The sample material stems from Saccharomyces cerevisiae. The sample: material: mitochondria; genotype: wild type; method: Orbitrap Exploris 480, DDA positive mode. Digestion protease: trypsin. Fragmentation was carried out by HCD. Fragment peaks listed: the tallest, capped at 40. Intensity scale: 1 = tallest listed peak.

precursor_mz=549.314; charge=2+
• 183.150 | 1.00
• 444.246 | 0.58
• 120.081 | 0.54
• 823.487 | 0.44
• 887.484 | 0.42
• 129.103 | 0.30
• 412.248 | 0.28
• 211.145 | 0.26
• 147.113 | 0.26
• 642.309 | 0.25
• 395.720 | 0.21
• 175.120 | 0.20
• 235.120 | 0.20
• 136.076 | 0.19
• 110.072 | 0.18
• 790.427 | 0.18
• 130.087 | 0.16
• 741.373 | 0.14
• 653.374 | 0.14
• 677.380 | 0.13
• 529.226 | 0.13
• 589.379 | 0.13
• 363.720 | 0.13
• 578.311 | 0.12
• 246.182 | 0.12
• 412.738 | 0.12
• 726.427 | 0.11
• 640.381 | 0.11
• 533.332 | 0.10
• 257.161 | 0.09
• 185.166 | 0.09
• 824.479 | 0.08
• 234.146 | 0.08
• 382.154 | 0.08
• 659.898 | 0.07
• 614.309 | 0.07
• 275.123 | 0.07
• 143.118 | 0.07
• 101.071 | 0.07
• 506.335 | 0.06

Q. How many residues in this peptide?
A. The peptide has 9 residues.

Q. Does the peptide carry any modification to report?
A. Yes. To be listed: oxidation on M5.

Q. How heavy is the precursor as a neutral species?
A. Applying (m/z − 1.00728) × 2 yields 1096.613 Da.

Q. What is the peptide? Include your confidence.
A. PLPHM(+15.99)FIVK
Reliability: near certain

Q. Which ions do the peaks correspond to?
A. 110.072 [imm H] | 120.081 [imm F] | 129.103 [y1-H2O] | 130.087 [y1-NH3] | 147.113 [y1] | 183.150 [a2] | 211.145 [b2] | 235.120 [int. PH] | 246.182 [y2] | 363.720 [y6-CH4SO^2+] | 382.154 [int. PHM(+15.99)] | 395.720 [y6^2+] | 412.248 [y7-CH4SO^2+] | 444.246 [y7^2+] | 506.335 [y4] | 529.226 [int. PHM(+15.99)F] | 642.309 [int. PHM(+15.99)FI] | 653.374 [y5] | 726.427 [y6-CH4SO] | 741.373 [int. PHM(+15.99)FIV] | 790.427 [y6] | 823.487 [y7-CH4SO] | 887.484 [y7]

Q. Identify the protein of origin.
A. Succinate dehydrogenase [ubiquinone] iron-sulfur subunit, mitochondrial (SDH2, P21801), residues 123 to 131.